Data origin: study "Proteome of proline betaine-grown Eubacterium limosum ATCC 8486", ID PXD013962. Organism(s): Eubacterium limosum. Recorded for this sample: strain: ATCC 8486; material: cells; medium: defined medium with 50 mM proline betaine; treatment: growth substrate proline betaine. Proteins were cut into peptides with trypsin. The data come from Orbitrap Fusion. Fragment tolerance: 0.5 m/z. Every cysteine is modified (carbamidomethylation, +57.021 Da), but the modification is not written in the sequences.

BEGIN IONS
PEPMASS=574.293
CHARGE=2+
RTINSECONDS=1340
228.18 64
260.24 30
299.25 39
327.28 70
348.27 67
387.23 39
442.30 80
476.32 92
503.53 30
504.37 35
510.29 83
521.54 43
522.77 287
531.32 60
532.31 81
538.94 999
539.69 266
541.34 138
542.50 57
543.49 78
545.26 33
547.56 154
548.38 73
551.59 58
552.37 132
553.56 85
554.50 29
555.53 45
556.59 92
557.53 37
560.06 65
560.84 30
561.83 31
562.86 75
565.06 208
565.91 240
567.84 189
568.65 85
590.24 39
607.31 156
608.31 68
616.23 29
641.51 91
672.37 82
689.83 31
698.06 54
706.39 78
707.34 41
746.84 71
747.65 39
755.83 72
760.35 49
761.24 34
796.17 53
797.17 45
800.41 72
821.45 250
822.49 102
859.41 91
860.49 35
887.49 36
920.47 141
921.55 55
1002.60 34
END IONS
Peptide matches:
1) AGVVDVMQSNK (confidence 99%)
Formula: C47H82N14O17S | Theoretical neutral mass: 1146.5703 Da | Explained intensity: 46% | Bond coverage: 9 of 10 | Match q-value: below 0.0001 | Precursor neutral mass: 1146.571 Da | Order taken from the database: N10-K11
Annotation:
- 348.27: y3+
- 476.32: y4+
- 607.31: y5+
- 706.39: y6+
- 821.45: y7+
- 920.47: y8+
- 510.29: y9++
- 538.94: y10++
- 228.18: b3+
- 327.28: b4+
- 442.30: b5+
- 541.34: b6+
- 672.37: b7+
- 800.41: b8+
- 887.49: b9+
- 1002.60: y9-NH3+
- 299.25: a4+
- 542.50: b6+ isotope
- 608.31: y5+ isotope
- 707.34: y6+ isotope
- 822.49: y7+ isotope
- 921.55: y8+ isotope